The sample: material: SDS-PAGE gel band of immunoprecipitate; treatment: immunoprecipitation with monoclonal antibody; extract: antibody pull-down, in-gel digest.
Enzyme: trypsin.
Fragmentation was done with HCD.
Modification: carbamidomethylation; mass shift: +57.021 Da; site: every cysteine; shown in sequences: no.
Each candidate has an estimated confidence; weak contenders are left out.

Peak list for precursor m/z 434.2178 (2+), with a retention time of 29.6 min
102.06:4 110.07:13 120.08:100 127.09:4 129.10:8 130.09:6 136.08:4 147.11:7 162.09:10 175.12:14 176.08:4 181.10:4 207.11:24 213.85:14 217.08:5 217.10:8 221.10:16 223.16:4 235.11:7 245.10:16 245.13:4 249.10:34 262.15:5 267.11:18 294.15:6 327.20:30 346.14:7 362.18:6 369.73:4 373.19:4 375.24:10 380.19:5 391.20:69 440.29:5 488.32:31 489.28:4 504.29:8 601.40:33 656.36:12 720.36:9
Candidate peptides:
#1 FSEIPM[Oxidation]K	99%
Elemental formula: C39H62N8O12S | Monoisotopic mass: 866.4208 Da | Precursor error: +0.3 ppm | Share of listed intensity explained: 58% | Bond coverage: 6 of 6 | Residues the ladder does not order: none
Annotated peaks:
ion	m/z
E immonium	102.06
F immonium	120.08
y1-H2O	129.10
y1-NH3	130.09
y1	147.11
a2	207.11
internal SE	217.08
b2-H2O	217.10
b2	235.11
internal PM[Oxidation]	245.10
y2	294.15
y3-CH4SO	327.20
b3-H2O	346.14
y3-H2O	373.19
y3	391.20
y4-CH4SO	440.29
y4	504.29
y6-CH4SO	656.36
y6	720.36